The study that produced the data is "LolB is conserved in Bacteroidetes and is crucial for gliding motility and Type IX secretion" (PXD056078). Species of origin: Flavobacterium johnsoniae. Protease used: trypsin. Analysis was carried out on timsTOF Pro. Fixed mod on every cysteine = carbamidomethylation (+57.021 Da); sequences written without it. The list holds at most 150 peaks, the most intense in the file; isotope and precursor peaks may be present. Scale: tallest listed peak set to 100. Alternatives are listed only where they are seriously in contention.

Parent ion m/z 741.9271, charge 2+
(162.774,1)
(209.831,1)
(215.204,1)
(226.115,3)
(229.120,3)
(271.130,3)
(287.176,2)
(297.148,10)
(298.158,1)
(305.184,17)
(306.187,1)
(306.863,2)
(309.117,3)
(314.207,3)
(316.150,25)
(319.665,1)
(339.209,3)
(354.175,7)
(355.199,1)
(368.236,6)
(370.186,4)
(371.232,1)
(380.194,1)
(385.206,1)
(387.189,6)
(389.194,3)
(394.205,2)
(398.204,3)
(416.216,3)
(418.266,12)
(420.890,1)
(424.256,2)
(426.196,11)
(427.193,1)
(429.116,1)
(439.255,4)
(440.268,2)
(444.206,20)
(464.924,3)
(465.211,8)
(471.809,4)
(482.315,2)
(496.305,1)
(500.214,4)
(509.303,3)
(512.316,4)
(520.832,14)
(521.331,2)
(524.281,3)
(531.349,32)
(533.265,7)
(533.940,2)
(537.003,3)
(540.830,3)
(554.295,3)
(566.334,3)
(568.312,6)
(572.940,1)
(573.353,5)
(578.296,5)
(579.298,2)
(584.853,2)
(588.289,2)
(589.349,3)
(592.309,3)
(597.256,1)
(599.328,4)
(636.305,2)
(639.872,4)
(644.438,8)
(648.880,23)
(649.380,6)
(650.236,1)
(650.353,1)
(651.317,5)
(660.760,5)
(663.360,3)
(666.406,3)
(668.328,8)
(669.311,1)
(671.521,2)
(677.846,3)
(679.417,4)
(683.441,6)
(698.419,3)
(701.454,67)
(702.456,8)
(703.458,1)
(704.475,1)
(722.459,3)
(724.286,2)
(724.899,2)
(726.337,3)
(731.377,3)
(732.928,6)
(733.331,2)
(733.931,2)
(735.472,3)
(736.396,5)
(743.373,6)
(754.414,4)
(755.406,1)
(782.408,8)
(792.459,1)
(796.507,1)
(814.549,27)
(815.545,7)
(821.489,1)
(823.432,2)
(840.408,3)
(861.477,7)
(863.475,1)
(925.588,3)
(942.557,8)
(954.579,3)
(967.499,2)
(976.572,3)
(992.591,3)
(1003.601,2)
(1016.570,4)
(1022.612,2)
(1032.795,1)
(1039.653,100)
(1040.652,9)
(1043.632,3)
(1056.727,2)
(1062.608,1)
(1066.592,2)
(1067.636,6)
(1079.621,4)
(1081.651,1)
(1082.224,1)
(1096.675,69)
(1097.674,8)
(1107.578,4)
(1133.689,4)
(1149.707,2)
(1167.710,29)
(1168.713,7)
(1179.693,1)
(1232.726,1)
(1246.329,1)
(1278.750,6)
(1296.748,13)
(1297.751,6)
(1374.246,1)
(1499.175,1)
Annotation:
m/z 229.120: VE internal
m/z 287.176: y3-H2O
m/z 305.184: y3
m/z 306.187: y3 iso1
m/z 314.207: LLS internal
m/z 316.150: b3
m/z 354.175: AGPQ internal
m/z 387.189: b4
m/z 416.216: a5
m/z 418.266: y4
m/z 426.196: b5-H2O
m/z 444.206: b5
m/z 471.809: y9++
m/z 531.349: y5
m/z 639.872: y13-H2O++
m/z 644.438: y6
m/z 648.880: y13++
m/z 649.380: y13++ iso1
m/z 651.317: b7-H2O
m/z 669.311: b7
m/z 683.441: y7-H2O
m/z 698.419: y14++
m/z 701.454: y7
m/z 702.456: y7 iso1
m/z 703.458: y7 iso2
m/z 732.928: prec-H2O++
m/z 754.414: a8
m/z 782.408: b8
m/z 814.549: y8
m/z 815.545: y8 iso1
m/z 925.588: y9-NH3
m/z 1022.612: y10-NH3
m/z 1039.653: y10
m/z 1040.652: y10 iso1
m/z 1096.675: y11
m/z 1097.674: y11 iso1
m/z 1149.707: y12-H2O
m/z 1167.710: y12
m/z 1168.713: y12 iso1
m/z 1278.750: y13-H2O
m/z 1296.748: y13
m/z 1297.751: y13 iso1
Candidate: SVEAGPQLGILLSAK - 99%
Mods: none | Elemental formula: C66H115N17O21 | Error: -3.8 ppm | Bonds covered: 12 of 14 | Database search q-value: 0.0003 | Measured neutral mass: 1481.840 Da | Peptide ends: one end was not made by the enzyme